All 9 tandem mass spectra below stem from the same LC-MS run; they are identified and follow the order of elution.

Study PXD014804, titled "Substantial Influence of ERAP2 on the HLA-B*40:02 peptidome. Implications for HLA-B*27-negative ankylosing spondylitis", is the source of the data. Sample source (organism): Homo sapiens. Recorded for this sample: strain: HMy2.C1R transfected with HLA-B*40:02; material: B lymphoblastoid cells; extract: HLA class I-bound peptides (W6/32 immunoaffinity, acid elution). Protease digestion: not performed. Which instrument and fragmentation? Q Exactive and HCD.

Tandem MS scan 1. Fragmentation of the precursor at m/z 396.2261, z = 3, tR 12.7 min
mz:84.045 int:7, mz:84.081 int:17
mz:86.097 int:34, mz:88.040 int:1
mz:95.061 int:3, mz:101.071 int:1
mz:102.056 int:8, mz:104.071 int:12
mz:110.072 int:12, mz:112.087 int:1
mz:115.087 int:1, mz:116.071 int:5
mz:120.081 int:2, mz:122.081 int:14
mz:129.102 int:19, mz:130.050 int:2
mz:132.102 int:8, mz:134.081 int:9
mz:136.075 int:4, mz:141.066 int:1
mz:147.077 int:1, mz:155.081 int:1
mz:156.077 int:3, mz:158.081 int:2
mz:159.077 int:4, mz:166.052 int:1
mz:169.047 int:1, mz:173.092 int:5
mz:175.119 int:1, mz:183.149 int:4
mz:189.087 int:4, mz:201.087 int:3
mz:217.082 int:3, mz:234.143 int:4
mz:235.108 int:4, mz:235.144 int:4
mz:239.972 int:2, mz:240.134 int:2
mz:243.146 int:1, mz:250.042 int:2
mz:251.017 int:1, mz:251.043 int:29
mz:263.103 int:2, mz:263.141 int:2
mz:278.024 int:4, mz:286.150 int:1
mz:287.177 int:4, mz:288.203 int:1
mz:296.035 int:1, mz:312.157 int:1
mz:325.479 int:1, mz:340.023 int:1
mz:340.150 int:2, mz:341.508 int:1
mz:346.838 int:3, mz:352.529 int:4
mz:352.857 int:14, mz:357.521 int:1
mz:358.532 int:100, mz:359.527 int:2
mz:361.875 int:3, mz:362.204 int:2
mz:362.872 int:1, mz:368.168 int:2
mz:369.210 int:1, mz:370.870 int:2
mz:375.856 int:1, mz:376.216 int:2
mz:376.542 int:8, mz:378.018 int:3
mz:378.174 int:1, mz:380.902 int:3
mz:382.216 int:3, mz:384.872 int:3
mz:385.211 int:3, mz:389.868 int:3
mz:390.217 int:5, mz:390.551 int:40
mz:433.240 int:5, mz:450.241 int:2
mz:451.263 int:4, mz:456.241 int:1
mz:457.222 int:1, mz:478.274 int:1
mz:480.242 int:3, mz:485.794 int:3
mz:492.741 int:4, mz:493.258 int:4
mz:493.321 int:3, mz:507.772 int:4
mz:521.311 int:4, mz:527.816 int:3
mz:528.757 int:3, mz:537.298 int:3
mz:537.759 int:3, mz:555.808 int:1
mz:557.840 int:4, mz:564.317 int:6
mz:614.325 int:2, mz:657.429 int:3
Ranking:
1) REKAERERL - 85%
What each peak is:
  132.102 y1+
  288.203 y2+
  287.177 y4++
  451.263 y7++
  286.150 b2+
  243.146 b4++
  614.325 b5+
  450.241 b7++
  390.551 parent-NH3+++
  84.045 imm E-H2O
  84.081 imm K-NH3
  86.097 imm L/I
  102.056 imm E
  112.087 imm R-NH3

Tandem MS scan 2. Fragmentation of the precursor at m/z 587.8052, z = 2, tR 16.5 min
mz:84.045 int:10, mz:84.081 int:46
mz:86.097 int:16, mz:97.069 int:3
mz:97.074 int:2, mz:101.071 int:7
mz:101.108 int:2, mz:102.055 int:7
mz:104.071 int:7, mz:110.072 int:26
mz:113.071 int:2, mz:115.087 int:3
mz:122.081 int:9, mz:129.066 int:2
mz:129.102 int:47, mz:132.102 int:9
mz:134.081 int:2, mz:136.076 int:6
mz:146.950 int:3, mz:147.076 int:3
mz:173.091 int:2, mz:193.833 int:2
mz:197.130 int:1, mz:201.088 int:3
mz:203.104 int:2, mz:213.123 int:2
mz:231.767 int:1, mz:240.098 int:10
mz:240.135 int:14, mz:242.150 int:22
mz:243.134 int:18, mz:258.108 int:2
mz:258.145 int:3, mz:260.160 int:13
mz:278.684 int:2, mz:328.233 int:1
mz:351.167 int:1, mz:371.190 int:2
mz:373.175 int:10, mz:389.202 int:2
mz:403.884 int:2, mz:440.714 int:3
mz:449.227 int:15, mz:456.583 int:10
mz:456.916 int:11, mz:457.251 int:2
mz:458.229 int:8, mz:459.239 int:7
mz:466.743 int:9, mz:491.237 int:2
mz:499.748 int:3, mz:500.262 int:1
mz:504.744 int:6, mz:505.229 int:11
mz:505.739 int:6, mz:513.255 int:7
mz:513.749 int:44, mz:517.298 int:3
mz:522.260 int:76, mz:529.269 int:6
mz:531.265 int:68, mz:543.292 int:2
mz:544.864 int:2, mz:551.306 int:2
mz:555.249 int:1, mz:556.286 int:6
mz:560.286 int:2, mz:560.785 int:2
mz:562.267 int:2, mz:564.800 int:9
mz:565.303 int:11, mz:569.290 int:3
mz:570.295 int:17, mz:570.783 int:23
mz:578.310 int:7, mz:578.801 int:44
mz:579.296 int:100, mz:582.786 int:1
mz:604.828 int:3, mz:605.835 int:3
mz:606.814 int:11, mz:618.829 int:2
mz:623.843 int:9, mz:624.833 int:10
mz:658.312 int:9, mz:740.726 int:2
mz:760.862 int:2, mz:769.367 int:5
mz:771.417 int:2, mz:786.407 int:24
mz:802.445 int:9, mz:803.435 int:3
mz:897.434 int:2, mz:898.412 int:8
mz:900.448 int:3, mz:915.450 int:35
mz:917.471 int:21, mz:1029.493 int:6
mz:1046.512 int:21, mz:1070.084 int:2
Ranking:
1) KEDREKEQL - 99%
What each peak is:
  132.102 y1+
  260.160 y2+
  389.202 y3+
  517.298 y4+
  802.445 y6+
  917.471 y7+
  459.239 y7++
  1046.512 y8+
  258.145 b2+
  373.175 b3+
  529.269 b4+
  658.312 b5+
  786.407 b6+
  915.450 b7+
  458.229 b7++
  522.260 b8++
  242.150 y2-H2O+
  243.134 y2-NH3+
  371.190 y3-H2O+
  900.448 y7-NH3+
  1029.493 y8-NH3+
  240.135 b2-H2O+
  897.434 b7-H2O+
  898.412 b7-NH3+
  449.227 b7-H2O++
  513.255 b8-H2O++
  513.749 b8-NH3++
  101.108 a1+
  578.801 parent-H2O++
  579.296 parent-NH3++
  240.098 internal-EQ-H2O
  258.108 internal-EQ
  543.292 internal-REKE
  84.045 imm E-H2O
  84.081 imm K-NH3
  86.097 imm L/I
  101.071 imm Q
  102.055 imm E

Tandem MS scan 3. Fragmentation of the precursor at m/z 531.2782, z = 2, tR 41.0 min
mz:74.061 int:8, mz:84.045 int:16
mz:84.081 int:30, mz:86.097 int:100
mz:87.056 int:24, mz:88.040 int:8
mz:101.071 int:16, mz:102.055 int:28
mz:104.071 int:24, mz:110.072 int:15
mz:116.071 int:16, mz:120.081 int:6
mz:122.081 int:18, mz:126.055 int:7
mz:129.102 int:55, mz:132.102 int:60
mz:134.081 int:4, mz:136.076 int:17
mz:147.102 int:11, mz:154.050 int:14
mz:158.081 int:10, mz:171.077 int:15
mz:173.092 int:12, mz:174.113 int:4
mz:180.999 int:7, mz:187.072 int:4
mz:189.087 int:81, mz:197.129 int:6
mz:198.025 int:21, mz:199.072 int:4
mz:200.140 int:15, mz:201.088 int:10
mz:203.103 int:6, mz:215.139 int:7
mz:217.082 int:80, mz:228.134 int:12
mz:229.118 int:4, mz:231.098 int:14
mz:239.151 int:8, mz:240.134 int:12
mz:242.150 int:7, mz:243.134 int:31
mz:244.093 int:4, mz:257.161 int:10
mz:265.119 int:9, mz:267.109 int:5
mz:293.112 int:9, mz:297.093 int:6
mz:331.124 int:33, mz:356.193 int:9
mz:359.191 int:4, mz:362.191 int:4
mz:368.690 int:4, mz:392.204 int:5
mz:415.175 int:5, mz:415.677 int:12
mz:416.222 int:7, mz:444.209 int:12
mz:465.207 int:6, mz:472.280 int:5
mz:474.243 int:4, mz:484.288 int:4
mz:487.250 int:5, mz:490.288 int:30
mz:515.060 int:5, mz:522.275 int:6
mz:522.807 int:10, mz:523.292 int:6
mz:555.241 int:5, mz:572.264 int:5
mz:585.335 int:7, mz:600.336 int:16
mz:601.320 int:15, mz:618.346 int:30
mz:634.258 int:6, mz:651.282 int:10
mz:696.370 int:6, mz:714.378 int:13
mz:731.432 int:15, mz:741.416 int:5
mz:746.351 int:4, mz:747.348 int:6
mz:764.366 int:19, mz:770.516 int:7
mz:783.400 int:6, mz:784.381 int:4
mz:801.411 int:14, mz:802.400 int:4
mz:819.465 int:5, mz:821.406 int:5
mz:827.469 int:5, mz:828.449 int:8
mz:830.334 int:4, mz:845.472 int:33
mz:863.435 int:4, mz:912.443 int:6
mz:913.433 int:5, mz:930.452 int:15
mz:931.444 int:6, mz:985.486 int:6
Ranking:
1) SENLQKTEL - 99%
What each peak is:
  132.102 y1+
  362.191 y3+
  490.288 y4+
  618.346 y5+
  731.432 y6+
  845.472 y7+
  217.082 b2+
  331.124 b3+
  444.209 b4+
  572.264 b5+
  801.411 b7+
  930.452 b8+
  243.134 y2-H2O+
  472.280 y4-H2O+
  600.336 y5-H2O+
  601.320 y5-NH3+
  827.469 y7-H2O+
  828.449 y7-NH3+
  199.072 b2-H2O+
  555.241 b5-NH3+
  783.400 b7-H2O+
  784.381 b7-NH3+
  392.204 b7-H2O++
  912.443 b8-H2O+
  913.433 b8-NH3+
  189.087 a2+
  522.275 parent-H2O++
  200.140 internal-NL-CO
  203.103 internal-TE-CO
  228.134 internal-NL
  231.098 internal-TE
  242.150 internal-LQ
  244.093 internal-EN
  257.161 internal-QK
  356.193 internal-NLQ
  359.191 internal-KTE
  484.288 internal-NLQK
  487.250 internal-QKTE
  74.061 imm T
  84.045 imm E-H2O
  84.081 imm K-NH3
  86.097 imm L/I
  87.056 imm N
  101.071 imm Q
  102.055 imm E

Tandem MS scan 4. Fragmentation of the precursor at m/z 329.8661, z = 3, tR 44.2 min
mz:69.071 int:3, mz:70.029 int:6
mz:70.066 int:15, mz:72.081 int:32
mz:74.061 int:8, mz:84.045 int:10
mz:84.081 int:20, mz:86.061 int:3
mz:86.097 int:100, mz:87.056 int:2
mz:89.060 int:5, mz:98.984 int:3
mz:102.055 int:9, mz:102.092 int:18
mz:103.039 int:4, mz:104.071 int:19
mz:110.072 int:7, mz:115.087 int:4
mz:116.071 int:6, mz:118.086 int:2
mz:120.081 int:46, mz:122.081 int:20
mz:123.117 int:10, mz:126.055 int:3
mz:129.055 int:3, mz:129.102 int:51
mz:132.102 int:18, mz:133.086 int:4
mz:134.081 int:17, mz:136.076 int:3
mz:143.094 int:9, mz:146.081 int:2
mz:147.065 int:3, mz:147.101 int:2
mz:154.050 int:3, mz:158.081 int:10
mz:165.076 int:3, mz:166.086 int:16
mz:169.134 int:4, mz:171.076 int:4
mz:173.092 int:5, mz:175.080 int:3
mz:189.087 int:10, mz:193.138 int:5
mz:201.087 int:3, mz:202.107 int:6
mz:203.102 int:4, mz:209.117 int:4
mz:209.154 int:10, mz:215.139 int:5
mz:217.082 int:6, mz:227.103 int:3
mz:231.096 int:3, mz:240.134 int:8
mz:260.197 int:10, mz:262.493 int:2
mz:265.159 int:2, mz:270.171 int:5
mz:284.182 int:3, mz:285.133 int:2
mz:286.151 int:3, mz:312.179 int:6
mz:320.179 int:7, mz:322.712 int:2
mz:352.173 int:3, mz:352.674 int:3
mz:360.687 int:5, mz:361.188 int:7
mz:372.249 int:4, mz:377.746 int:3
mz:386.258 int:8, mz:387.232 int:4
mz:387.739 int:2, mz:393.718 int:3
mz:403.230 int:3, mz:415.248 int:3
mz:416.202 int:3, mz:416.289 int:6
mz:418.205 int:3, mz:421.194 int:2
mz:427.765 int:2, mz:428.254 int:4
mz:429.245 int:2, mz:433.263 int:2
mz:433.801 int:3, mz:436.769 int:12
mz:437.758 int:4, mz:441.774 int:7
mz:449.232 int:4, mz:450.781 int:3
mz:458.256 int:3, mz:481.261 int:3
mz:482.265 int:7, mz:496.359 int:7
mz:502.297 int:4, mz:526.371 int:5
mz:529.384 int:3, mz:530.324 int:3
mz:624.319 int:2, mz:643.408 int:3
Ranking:
1) SEKLNGVKL - 99%
What each peak is:
  132.102 y1+
  260.197 y2+
  416.289 y4+
  530.324 y5+
  643.408 y6+
  386.258 y7++
  450.781 y8++
  217.082 b2+
  173.092 b3++
  458.256 b4+
  377.746 y7-NH3++
  441.774 y8-H2O++
  189.087 a2+
  72.081 imm V
  84.045 imm E-H2O
  84.081 imm K-NH3
  86.097 imm L/I
  87.056 imm N
  102.055 imm E

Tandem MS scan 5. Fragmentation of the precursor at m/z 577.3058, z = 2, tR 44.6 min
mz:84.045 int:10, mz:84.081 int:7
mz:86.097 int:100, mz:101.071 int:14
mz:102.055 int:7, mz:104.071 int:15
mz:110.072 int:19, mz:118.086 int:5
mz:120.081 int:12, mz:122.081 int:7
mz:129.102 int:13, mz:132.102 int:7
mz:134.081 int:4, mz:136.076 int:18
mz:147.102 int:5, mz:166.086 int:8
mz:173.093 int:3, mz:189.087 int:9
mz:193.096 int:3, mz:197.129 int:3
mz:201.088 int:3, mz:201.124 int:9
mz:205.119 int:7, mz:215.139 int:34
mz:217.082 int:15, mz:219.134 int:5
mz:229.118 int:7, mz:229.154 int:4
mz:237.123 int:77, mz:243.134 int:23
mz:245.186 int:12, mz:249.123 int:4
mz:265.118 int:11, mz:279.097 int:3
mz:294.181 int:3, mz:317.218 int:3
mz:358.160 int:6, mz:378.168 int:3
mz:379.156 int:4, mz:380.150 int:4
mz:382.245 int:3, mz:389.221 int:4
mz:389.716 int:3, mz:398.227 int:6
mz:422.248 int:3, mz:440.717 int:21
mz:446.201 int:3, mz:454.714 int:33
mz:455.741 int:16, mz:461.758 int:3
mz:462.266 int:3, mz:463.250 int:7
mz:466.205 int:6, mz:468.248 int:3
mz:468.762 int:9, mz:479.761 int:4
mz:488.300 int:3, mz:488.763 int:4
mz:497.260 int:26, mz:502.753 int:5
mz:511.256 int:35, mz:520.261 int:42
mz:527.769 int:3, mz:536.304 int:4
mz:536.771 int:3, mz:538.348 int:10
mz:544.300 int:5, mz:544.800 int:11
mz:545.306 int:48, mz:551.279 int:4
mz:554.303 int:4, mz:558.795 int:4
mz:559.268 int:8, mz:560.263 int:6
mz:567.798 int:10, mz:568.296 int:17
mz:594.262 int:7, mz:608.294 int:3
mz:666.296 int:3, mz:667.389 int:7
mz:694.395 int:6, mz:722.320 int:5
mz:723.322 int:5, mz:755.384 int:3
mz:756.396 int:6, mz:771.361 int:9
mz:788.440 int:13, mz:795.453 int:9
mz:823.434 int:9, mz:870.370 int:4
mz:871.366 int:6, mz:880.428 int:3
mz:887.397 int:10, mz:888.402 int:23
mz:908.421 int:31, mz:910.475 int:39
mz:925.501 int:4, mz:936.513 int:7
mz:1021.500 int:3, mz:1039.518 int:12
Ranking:
1) VEFRAGKM(+15.99)SL - 99%
What each peak is:
  132.102 y1+
  219.134 y2+
  389.716 y7++
  925.501 y8+
  463.250 y8++
  527.769 y9++
  229.118 b2+
  788.440 b7+
  502.753 b9-H2O++
  201.124 a2+
  545.306 parent-CH4SO++
  568.296 parent-H2O++
  84.045 imm E-H2O
  84.081 imm K-NH3
  86.097 imm L/I
  102.055 imm E
  120.081 imm F

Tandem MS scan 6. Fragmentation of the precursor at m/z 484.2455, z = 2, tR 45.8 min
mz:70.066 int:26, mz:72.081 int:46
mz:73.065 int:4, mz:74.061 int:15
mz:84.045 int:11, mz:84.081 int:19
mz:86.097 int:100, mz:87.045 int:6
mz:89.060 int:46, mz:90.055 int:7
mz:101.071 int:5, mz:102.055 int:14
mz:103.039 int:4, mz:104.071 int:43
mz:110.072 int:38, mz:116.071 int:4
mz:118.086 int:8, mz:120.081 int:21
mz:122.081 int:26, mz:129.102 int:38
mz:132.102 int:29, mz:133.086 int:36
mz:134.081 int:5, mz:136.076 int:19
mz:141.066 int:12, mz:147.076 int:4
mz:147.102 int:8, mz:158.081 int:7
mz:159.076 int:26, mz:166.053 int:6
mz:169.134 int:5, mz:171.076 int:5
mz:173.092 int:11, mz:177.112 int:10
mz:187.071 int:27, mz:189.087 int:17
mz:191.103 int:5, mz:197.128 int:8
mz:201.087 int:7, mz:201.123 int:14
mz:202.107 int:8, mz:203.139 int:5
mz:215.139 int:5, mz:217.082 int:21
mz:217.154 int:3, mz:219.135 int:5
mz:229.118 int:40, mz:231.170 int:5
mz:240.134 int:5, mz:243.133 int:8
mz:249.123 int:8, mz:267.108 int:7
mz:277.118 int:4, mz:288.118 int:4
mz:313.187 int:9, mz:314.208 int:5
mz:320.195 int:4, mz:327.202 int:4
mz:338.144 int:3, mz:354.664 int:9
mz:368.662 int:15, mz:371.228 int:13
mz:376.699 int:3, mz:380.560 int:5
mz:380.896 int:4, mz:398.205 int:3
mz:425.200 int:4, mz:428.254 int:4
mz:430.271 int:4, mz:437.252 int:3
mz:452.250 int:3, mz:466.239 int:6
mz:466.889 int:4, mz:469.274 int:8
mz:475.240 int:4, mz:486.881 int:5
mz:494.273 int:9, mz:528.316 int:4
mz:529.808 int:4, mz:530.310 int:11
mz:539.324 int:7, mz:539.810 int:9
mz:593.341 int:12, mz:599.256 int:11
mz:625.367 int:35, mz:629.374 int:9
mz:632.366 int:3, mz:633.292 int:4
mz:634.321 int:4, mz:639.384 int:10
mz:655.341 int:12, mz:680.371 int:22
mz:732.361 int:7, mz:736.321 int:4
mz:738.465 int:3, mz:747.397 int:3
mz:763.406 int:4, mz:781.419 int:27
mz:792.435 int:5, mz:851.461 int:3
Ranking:
1) GETSVRFTA - 99%
What each peak is:
  90.055 y1+
  191.103 y2+
  494.273 y4+
  593.341 y5+
  680.371 y6+
  781.419 y7+
  187.071 b2+
  288.118 b3+
  173.092 y2-H2O+
  763.406 y7-H2O+
  159.076 a2+
  475.240 parent-H2O++
  72.081 imm V
  74.061 imm T
  84.045 imm E-H2O
  102.055 imm E
  120.081 imm F

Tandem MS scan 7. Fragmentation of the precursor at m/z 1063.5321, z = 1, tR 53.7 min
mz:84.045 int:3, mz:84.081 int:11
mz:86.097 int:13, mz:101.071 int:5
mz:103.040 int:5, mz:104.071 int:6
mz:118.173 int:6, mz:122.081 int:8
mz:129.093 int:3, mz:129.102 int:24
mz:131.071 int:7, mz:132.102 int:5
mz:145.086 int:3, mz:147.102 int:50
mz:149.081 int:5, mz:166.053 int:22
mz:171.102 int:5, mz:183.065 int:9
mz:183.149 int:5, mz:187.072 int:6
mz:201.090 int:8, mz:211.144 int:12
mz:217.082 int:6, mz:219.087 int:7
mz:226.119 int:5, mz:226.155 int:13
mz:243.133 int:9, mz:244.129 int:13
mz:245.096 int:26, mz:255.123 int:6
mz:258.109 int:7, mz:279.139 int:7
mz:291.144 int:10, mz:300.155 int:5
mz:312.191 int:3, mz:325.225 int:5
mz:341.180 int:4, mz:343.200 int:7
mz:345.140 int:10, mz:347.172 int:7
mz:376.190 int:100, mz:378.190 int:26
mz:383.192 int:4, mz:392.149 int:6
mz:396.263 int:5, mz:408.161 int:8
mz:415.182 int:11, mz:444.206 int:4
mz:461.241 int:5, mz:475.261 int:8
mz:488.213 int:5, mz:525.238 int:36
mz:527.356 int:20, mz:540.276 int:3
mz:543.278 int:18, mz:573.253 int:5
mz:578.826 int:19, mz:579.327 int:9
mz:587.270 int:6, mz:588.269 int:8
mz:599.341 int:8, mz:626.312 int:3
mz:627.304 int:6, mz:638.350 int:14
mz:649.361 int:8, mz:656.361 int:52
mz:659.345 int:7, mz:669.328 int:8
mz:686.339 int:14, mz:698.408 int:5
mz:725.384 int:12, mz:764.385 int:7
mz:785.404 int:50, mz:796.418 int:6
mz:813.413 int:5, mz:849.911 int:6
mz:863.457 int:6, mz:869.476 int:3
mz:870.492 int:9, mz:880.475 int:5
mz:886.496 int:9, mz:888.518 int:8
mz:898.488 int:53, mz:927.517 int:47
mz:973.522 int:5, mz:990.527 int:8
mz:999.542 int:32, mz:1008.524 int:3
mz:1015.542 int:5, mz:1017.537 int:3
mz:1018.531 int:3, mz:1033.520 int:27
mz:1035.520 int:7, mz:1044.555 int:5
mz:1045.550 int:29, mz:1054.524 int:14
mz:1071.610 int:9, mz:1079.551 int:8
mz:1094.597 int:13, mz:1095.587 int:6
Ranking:
1) AEVDKLELM(+15.99) - 99%
What each peak is:
  166.053 y1+
  279.139 y2+
  649.361 y5+
  764.385 y6+
  863.457 y7+
  201.090 b2+
  300.155 b3+
  415.182 b4+
  543.278 b5+
  656.361 b6+
  785.404 b7+
  898.488 b8+
  638.350 b6-H2O+
  880.475 b8-H2O+
  870.492 a8+
  999.542 parent-CH4SO+
  343.200 internal-VDK
  84.045 imm E-H2O
  84.081 imm K-NH3
  86.097 imm L/I

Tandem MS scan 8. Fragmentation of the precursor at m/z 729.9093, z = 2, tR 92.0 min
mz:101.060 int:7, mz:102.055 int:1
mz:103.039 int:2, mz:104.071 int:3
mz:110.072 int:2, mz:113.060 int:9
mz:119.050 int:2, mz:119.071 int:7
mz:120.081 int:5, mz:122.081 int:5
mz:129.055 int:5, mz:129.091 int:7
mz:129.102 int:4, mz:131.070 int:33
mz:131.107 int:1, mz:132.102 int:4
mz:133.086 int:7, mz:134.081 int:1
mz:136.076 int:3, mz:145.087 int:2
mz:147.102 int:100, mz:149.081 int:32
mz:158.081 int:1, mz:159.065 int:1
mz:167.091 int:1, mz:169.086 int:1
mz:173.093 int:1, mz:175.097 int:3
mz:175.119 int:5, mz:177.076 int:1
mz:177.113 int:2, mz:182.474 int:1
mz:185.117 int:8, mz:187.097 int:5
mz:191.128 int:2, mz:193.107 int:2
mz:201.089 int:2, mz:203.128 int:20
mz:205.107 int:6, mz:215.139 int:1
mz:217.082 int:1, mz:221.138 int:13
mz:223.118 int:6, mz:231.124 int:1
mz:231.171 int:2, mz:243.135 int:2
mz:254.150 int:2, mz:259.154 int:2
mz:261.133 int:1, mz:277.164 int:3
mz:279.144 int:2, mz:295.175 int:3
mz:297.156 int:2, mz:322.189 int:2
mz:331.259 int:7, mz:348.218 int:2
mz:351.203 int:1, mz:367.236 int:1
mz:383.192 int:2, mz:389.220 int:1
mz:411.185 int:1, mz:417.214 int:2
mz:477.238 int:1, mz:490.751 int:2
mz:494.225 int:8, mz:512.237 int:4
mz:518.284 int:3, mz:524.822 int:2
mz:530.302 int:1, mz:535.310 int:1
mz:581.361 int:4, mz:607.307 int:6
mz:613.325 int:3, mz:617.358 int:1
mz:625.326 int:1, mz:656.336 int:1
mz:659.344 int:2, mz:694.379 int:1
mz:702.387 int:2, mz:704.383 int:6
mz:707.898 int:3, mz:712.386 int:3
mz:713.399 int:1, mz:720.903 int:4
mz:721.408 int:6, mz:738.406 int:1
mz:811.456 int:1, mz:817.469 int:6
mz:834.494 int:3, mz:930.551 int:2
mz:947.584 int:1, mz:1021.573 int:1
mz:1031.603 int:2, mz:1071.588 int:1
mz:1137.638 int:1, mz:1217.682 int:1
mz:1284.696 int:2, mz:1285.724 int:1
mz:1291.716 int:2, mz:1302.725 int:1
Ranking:
1) (-17.03)-QGEITILSVGRFR - 99%
What each peak is:
  175.119 y1+
  322.189 y2+
  535.310 y4+
  721.408 y6+
  834.494 y7+
  947.584 y8+
  524.822 y9++
  581.361 y10++
  411.185 b4+
  512.237 b5+
  625.326 b6+
  738.406 b7+
  1137.638 b11+
  1284.696 b12+
  518.284 y4-NH3+
  617.358 y5-NH3+
  704.383 y6-NH3+
  817.469 y7-NH3+
  930.551 y8-NH3+
  1031.603 y9-NH3+
  494.225 b5-H2O+
  607.307 b6-H2O+
  383.192 a4+
  720.903 parent-H2O++
  102.055 imm E
  120.081 imm F

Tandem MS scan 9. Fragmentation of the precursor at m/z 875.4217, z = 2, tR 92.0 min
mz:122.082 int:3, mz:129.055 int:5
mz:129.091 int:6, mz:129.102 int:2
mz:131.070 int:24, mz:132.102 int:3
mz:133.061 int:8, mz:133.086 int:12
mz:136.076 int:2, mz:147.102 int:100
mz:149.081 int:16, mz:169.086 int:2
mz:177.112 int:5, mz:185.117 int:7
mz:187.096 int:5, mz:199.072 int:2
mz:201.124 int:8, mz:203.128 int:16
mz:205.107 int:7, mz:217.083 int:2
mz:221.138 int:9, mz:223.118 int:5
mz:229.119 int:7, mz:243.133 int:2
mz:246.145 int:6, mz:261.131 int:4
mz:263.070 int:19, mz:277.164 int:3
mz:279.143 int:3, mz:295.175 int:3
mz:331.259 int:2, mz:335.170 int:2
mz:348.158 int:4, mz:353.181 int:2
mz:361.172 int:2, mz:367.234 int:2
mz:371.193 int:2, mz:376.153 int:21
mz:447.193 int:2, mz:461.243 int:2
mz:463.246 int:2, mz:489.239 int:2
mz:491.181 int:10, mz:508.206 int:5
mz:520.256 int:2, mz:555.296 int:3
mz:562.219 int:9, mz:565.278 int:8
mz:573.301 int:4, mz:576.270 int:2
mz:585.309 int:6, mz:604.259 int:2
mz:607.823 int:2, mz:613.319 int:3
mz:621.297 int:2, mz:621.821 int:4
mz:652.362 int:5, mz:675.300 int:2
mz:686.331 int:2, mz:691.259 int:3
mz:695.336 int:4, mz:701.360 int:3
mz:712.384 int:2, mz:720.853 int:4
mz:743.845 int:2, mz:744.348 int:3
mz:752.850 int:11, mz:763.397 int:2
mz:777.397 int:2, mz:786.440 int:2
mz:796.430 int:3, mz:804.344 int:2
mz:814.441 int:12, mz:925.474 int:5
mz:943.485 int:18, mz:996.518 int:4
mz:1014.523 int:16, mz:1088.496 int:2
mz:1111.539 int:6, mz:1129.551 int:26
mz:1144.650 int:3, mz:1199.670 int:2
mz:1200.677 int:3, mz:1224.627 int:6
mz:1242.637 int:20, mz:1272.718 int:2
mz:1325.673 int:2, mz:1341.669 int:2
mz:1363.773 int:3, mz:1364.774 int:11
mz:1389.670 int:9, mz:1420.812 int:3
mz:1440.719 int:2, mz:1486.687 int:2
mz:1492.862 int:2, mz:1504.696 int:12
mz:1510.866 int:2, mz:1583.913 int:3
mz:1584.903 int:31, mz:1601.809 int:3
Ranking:
1) ESSIRQLEADIM(+15.99)DIN - 99%
What each peak is:
  133.061 y1+
  246.145 y2+
  361.172 y3+
  508.206 y4+
  621.297 y5+
  217.083 b2+
  573.301 b5+
  701.360 b6+
  814.441 b7+
  943.485 b8+
  1014.523 b9+
  1129.551 b10+
  565.278 b10++
  1242.637 b11+
  621.821 b11++
  1389.670 b12+
  695.336 b12++
  1504.696 b13+
  752.850 b13++
  229.119 y2-NH3+
  491.181 y4-NH3+
  199.072 b2-H2O+
  796.430 b7-H2O+
  925.474 b8-H2O+
  463.246 b8-H2O++
  996.518 b9-H2O+
  1111.539 b10-H2O+
  1224.627 b11-H2O+
  1325.673 b12-CH4SO+
  686.331 b12-H2O++
  1486.687 b13-H2O+
  743.845 b13-H2O++
  353.181 internal-QLE-H2O
  371.193 internal-QLE
  376.153 internal-DIM(+15.99)
  447.193 internal-ADIM(+15.99)
  489.239 internal-IM(+15.99)DI
  744.348 b13-H2O++ isotope